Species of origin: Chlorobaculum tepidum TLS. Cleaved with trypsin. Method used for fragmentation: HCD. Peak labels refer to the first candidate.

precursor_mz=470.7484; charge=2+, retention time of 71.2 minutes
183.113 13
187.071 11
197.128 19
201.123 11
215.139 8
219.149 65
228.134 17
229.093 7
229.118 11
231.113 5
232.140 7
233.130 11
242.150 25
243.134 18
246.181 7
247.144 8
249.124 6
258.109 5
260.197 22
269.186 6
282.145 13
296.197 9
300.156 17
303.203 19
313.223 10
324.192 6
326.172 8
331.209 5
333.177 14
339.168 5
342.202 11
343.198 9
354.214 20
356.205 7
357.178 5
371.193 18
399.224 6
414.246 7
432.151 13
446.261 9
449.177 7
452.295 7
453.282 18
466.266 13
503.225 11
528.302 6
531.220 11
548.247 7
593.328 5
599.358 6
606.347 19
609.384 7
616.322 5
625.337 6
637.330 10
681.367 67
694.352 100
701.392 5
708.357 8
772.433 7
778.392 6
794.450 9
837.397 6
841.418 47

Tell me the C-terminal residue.
Lysine, symbol K.

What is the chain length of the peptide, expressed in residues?
Length: 9 residues.

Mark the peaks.
694.352 [y7], 219.149 [a2], 841.418 [y8], 303.203 [y3], 282.145 [y5-NH3^2], 466.266 [y4], 637.330 [y6], 247.144 [b2], 246.181 [y2], 229.093 [internal GGN], 339.168 [y7-NH3^2]

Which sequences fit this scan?
VFGGNYGVK [very strong, 99%]